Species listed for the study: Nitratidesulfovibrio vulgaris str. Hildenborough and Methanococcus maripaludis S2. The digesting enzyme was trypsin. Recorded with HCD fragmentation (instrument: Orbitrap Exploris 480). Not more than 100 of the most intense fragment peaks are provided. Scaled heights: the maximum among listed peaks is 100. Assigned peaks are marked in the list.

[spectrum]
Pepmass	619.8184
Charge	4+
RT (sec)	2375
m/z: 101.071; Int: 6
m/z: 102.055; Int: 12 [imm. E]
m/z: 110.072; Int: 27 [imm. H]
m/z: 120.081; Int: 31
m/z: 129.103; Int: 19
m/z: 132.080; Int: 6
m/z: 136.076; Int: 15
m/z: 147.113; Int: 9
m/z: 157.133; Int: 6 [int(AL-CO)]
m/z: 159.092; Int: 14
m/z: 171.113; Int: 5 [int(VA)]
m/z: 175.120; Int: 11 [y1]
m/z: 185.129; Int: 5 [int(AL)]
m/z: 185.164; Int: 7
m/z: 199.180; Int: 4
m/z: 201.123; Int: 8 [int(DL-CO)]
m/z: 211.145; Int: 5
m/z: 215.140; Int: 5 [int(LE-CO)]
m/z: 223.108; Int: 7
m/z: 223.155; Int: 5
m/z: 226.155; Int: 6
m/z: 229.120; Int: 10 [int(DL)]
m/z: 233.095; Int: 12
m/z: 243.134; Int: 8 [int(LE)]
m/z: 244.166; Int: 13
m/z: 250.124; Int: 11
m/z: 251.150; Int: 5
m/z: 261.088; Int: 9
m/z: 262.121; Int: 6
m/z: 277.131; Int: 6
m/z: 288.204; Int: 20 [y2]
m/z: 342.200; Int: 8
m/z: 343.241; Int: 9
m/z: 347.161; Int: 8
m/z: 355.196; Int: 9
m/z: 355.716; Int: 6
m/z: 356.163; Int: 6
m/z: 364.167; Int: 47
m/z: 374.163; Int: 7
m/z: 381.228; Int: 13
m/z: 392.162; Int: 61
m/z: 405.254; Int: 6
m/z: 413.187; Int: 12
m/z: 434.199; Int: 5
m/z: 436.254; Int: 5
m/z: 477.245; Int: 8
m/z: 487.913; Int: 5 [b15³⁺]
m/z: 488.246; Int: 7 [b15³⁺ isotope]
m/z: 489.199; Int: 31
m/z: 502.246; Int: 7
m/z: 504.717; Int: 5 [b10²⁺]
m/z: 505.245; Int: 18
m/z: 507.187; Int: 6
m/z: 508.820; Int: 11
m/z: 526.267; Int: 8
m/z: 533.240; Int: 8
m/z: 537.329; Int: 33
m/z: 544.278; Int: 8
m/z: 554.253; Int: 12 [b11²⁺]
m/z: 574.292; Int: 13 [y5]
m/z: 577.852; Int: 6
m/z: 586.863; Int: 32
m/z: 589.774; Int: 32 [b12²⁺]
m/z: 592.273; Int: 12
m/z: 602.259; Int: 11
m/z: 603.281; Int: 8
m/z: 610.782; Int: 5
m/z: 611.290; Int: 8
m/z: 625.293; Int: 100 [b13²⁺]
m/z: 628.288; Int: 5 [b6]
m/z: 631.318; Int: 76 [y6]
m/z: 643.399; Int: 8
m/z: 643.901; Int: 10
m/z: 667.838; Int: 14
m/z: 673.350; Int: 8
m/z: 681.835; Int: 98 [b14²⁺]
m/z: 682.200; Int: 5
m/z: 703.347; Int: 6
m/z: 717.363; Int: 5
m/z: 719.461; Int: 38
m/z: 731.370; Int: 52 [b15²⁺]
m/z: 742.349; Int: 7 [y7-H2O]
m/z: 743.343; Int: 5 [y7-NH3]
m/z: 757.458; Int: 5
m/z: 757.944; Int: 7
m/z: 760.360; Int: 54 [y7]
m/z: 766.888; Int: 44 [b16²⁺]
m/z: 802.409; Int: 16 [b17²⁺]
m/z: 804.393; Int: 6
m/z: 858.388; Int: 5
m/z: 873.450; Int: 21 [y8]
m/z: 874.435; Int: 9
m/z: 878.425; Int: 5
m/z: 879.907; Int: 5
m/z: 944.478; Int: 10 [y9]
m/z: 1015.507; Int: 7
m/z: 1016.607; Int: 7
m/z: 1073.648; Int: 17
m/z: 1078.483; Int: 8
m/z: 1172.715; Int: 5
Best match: MGARPDEHGGVAALVAALEGGNDLR, probability 0.99
Modifications: none
Molecular formula: C103H170N34O35S
Monoisotopic mass: 2475.2289 Da
Precursor mass error: +6.3 ppm
Explained intensity: 46%
Protein's organism: Nitratidesulfovibrio vulgaris
Measured neutral mass: 2475.244 Da